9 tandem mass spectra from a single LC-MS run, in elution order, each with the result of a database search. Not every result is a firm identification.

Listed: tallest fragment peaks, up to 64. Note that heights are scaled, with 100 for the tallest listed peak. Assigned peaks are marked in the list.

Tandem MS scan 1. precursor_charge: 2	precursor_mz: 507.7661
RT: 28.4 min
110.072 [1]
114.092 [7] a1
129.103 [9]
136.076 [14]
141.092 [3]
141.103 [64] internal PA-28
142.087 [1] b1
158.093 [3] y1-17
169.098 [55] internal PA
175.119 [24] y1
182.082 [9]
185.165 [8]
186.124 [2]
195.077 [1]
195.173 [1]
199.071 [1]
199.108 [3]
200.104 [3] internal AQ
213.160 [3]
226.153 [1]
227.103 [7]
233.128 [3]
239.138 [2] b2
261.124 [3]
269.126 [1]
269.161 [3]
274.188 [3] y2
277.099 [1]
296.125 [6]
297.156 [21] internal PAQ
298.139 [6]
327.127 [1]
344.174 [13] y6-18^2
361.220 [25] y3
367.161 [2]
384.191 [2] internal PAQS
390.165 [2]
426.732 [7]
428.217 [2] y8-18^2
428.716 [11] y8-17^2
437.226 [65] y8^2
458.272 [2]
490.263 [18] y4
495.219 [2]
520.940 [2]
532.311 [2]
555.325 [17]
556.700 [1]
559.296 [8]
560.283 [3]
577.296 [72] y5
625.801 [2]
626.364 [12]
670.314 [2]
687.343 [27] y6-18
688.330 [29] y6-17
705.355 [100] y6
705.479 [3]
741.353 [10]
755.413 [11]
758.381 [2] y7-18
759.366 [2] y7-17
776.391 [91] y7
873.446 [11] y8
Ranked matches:
#1 [+42.0106]-VPAQSESVR, probability 0.99
Mods: acetylation on the N-terminus
Error: +3.4 ppm
Order not shown by the fragments: none

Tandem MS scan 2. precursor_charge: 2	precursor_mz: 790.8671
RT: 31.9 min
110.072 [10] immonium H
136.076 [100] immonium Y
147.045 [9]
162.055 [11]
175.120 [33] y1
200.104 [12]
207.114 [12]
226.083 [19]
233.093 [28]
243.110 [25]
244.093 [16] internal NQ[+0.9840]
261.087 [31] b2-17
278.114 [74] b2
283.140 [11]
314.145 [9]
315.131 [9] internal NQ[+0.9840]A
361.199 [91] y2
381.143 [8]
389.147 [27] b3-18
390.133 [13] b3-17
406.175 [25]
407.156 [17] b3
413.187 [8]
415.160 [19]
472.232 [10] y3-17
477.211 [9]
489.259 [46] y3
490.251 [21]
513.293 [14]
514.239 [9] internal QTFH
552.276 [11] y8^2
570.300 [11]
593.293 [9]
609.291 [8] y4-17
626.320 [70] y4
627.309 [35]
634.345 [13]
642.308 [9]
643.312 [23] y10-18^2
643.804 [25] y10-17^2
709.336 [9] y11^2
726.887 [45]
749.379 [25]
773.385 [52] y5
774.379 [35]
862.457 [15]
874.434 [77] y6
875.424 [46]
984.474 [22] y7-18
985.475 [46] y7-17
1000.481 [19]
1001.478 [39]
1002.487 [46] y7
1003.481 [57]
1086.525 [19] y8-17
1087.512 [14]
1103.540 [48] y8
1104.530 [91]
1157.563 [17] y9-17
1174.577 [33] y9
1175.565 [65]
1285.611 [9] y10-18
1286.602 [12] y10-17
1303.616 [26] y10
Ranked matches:
#1 YNQ[+0.9840]ATQTFHQWR, probability 0.80
#2 YNQATQ[+0.9840]TFHQWR, probability 0.20
The peaks do not settle the modification site.

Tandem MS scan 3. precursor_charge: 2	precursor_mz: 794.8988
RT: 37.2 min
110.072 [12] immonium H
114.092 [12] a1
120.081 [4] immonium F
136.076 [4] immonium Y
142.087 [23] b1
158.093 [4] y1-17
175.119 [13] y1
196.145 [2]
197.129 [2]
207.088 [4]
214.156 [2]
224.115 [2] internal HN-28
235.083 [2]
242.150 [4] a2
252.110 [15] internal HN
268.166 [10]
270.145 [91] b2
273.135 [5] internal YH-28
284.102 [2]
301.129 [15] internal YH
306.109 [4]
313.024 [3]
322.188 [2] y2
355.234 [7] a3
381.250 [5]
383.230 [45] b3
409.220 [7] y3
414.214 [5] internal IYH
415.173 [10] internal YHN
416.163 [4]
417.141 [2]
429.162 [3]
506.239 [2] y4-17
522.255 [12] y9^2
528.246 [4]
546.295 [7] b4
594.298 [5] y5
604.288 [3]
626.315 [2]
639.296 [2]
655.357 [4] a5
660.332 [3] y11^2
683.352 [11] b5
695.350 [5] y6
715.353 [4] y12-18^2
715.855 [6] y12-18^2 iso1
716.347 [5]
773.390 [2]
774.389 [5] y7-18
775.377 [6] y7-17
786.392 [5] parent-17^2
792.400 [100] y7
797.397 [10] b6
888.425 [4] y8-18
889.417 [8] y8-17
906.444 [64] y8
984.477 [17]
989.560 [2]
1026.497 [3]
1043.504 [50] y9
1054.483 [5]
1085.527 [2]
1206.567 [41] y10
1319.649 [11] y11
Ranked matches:
#1 [+42.0106]-VQIYHNPTANSFR, probability 0.99
Mods: acetylation on the N-terminus
Error: +2.3 ppm
Order not shown by the fragments: A9-N10

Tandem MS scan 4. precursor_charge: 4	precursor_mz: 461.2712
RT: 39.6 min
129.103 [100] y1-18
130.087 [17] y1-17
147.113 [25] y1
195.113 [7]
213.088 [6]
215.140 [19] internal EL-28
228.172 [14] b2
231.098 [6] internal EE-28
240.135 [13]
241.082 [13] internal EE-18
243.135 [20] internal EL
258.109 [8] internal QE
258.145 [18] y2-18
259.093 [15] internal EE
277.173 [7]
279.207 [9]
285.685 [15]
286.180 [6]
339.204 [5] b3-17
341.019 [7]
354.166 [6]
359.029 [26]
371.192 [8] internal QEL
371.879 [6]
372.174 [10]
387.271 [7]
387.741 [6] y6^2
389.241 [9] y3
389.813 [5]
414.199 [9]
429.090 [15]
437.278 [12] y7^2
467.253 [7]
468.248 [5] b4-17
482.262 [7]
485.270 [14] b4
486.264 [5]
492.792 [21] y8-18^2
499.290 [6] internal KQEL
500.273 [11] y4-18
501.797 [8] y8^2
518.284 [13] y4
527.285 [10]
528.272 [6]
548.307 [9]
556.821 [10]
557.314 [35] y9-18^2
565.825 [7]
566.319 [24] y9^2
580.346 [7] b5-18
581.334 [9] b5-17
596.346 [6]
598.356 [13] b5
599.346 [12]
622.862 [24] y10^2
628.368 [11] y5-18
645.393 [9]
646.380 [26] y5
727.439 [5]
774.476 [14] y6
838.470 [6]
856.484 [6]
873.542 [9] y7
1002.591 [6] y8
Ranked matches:
#1 VKQELLEEVKKELQ[+0.9840]K, probability 0.99
Mods: deamidation on Q14
Error: +2.6 ppm
Order not shown by the fragments: V1-K2, Q3-E4, L13-Q14

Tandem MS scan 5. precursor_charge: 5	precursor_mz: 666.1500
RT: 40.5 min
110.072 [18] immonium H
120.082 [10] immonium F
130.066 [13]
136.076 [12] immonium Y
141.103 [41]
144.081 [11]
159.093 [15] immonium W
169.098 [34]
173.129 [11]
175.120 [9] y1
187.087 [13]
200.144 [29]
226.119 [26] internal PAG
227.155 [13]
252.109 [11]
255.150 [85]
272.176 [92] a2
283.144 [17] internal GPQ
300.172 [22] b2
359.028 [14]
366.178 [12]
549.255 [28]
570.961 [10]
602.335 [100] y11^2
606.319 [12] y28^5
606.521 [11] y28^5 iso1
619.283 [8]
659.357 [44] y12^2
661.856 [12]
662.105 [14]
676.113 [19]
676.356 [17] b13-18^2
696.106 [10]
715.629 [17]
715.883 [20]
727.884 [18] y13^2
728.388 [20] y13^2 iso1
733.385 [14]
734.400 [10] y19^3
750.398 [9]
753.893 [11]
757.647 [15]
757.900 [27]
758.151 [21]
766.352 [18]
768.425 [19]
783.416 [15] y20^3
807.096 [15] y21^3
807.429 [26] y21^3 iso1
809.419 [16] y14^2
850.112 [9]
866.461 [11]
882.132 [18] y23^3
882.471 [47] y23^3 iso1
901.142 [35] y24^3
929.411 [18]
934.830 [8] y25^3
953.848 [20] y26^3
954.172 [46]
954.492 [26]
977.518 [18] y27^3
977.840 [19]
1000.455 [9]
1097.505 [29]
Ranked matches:
#1 WLPAGTGPQAFSRVQIYHNPTANSFRVVGR, probability 0.90
Mods: none
Error: -2.5 ppm
Order not shown by the fragments: W1-L2, P8-Q9, S12-I16, P20-G29

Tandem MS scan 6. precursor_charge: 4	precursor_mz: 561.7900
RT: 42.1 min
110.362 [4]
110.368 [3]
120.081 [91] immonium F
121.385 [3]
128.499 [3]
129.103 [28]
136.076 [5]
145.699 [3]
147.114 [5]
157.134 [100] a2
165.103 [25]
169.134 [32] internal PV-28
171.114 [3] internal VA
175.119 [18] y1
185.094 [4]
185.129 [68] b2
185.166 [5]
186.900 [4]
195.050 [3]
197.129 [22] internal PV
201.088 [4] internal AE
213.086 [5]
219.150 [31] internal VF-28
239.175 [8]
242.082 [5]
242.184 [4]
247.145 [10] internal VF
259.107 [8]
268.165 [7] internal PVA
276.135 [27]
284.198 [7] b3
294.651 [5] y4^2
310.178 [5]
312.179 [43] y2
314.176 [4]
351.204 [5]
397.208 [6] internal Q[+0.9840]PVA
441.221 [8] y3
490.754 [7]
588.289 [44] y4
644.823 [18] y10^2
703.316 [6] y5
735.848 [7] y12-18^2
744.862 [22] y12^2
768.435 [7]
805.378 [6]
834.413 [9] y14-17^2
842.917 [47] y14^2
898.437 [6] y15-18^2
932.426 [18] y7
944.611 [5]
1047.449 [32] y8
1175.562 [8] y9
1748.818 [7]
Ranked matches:
#1 ALVFQ[+0.9840]PVAELKDQTDFEHR, probability 0.85
#2 ALVFQPVAELKDQTDFEHR selected as M+1, probability 0.15
The extra dalton could be deamidation or an isotope peak.
Mods: deamidation on Q5
Error: +3.8 ppm
Order not shown by the fragments: A1-L2, F4-Q5, P6-V7, A8-E9, Q13-T14

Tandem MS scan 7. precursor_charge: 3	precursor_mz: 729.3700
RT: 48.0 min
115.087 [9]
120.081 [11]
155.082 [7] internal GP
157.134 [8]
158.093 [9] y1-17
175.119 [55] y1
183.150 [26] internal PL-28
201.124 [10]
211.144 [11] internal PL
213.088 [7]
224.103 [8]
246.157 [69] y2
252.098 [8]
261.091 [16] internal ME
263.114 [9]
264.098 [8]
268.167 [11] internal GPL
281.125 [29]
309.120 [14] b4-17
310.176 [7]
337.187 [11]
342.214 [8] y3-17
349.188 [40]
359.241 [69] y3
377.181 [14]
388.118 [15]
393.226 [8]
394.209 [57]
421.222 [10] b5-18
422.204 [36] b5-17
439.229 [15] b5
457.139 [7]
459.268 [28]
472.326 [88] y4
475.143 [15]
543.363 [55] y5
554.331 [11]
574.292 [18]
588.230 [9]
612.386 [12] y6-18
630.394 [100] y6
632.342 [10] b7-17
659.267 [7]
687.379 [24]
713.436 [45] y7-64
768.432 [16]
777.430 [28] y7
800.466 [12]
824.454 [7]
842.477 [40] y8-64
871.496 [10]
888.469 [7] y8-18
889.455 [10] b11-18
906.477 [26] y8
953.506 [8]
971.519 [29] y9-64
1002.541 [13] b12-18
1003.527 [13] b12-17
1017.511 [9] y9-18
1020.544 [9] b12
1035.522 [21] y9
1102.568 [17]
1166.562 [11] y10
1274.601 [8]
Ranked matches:
#1 GNGPLPLGGSGLMEEM[+15.9949]SALLAR, probability 0.99
Mods: oxidation on M16
Error: +0.5 ppm
Order not shown by the fragments: G1-L5, P6-L12

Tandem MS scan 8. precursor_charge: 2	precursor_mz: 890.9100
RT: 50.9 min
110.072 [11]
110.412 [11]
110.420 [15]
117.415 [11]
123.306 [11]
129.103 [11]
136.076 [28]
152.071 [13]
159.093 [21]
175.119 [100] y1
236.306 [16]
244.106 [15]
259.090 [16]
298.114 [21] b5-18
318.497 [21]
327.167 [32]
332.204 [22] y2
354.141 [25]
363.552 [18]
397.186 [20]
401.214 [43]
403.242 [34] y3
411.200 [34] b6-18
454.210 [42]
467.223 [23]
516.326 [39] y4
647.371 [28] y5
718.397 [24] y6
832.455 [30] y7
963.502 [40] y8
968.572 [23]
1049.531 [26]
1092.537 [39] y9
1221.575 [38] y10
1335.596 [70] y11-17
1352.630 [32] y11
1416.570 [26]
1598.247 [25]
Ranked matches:
#1 SGGGGLMEEMNAMLAR[+0.9840]R, probability 0.98
Mods: citrullination on R16
Error: -0.7 ppm
Order not shown by the fragments: S1-L6

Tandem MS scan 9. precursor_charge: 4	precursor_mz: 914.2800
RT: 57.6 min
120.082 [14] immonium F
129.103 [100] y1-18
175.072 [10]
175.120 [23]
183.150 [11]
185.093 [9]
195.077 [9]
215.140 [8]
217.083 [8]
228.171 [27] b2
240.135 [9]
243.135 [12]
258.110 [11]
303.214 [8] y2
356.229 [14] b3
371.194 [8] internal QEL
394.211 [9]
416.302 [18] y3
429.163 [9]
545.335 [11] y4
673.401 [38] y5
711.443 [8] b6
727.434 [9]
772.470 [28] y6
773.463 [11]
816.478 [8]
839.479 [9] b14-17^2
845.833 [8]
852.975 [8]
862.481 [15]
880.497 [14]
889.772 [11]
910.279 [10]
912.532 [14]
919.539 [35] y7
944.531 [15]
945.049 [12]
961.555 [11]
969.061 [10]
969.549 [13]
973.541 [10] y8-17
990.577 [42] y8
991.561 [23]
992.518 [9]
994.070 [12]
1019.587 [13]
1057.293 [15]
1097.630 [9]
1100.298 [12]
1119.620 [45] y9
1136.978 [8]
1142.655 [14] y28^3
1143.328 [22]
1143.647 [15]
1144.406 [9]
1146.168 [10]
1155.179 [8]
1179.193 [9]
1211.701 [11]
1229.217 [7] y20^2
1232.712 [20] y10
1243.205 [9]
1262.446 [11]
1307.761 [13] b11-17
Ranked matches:
#1 VKQELLEEVKKELQKVKEEIIEAFVQELRK selected as M+1, probability 0.90
Mods: none
Order not shown by the fragments: V1-K2, E4-L6, E7-K10, K11-I20, R29-K30

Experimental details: Source species: Homo sapiens. enzyme=trypsin. How were the ions fragmented? By HCD.